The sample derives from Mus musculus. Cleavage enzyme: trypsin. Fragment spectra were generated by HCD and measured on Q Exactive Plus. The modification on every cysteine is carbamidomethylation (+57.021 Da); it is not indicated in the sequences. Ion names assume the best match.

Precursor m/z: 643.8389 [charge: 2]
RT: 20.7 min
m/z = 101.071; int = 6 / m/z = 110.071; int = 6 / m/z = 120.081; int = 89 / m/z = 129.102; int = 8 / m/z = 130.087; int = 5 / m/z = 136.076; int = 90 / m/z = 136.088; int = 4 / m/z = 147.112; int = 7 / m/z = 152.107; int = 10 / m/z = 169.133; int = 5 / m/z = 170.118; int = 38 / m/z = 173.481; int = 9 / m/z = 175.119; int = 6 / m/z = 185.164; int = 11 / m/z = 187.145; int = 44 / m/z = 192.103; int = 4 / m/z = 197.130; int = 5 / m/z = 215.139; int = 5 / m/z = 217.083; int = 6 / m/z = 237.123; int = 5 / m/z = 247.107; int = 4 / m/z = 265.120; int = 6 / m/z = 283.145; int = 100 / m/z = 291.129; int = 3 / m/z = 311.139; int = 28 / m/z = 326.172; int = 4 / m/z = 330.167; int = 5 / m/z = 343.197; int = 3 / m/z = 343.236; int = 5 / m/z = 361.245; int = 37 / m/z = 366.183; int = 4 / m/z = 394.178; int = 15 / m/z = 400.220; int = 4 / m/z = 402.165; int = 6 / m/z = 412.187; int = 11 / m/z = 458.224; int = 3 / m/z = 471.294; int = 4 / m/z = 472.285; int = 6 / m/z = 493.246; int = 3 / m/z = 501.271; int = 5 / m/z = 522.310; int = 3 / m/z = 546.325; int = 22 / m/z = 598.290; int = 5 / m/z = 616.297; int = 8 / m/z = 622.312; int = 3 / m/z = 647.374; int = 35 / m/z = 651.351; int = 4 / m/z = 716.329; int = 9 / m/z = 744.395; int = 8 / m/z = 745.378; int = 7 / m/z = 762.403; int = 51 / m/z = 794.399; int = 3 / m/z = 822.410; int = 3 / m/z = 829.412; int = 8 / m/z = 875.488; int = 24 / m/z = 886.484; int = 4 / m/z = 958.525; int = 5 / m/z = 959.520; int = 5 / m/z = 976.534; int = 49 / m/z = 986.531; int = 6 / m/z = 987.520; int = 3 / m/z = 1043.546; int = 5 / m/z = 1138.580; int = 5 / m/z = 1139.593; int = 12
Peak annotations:
- a2, 283.145
- Imm-Y, 136.076
- Imm-F, 120.081
- y6, 762.403
- y8, 976.534
- int TI-CO, 187.145
- y2, 361.245
- y5, 647.374
- b2, 311.139
- y7, 875.488
- y4, 546.325
- b3-H2O, 394.178
- y9, 1139.593
- b3, 412.187
- y1-H2O, 129.102
- y6-H2O, 744.395
- y6-NH3, 745.378
- y1, 147.112
- Imm-Q, 101.071
- int DTGQ, 402.165
- int DT, 217.083
- int YT, 265.120
- int TI, 215.139
- y8-H2O M+1, 959.520
- int TID, 330.167
- y1-NH3, 130.087
- y8-H2O, 958.525
- int TGQK[hydroxyisobutyryl], 501.271
- int YT-CO, 237.123
- int TI-H2O, 197.130
- y2-H2O, 343.236
- int GQK[hydroxyisobutyryl], 400.220
- y3-H2O, 471.294
- int YT-H2O, 247.107
- int QK[hydroxyisobutyryl], 343.197
Sequence: FYTIDTGQK[hydroxyisobutyryl]K (confidence 0.90)
Molecular formula: C59H91N13O19
Precursor mass error: +6.1 ppm
Bond coverage: 8 of 9
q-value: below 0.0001
Source protein: Oxidation resistance protein 1 (Oxr1, Q4KMM3)
Residues: 70-79
Organism: Mus musculus
Neutral mass: 1285.663 Da